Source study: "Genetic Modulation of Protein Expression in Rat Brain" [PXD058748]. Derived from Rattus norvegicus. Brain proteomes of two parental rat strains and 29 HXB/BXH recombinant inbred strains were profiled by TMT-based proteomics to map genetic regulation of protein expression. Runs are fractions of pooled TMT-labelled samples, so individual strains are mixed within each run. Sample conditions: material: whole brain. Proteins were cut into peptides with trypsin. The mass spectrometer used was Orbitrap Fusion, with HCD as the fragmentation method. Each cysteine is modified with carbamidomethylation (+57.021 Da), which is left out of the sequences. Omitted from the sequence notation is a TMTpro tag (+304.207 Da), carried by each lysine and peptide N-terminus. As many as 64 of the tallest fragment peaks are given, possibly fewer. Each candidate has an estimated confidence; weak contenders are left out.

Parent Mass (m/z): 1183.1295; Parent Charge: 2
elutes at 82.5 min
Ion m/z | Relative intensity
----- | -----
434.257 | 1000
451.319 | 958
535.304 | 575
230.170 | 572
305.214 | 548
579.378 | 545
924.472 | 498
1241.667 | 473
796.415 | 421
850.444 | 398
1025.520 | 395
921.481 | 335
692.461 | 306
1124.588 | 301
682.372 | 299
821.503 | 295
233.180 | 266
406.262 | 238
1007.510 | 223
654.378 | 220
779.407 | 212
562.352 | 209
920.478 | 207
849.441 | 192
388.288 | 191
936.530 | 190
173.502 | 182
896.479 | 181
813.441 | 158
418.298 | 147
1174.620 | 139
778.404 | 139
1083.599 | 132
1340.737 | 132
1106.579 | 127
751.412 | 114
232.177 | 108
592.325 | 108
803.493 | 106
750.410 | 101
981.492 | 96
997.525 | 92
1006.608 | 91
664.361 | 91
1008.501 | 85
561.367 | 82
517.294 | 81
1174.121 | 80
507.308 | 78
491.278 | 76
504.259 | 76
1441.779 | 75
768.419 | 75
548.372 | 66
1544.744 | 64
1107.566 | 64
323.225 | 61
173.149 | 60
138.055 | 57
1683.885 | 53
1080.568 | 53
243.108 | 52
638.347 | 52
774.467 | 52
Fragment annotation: 243.108 internal-NQ; 305.214 cleaved tag; 406.262 a1; 434.257 b1; 451.319 y1; 507.308 a2; 517.294 b2-H2O; 535.304 b2; 561.367 y2-H2O; 562.352 y2-NH3; 579.378 y2; 654.378 a3; 664.361 b3-H2O; 682.372 b3; 692.461 y3; 768.419 a4; 778.404 b4-H2O; 796.415 b4; 803.493 y4-H2O; 821.503 y4; 896.479 a5; 924.472 b5; 936.530 y5; 997.525 a6; 1007.510 b6-H2O; 1008.501 b6-NH3; 1025.520 b6; 1083.599 y6; 1106.579 b7-H2O; 1107.566 b7-NH3; 1124.588 b7; 1174.121 prec-H2O++; 1174.620 prec-NH3++; 1241.667 y8; 1340.737 y9; 1441.779 y10; 1544.744 b11; 1683.885 y12
Candidate: ETFNQTVGTFDELQK (0.99)
Mods: only the fixed ones
Error: -0.6 ppm
Cleavages seen: 13 of 14
From protein: cGMP-dependent protein kinase 2 (Prkg2, Q64595)
Location: 385-399
Precursor neutral mass: 2364.244 Da
Stretches of unproven order: G8-T9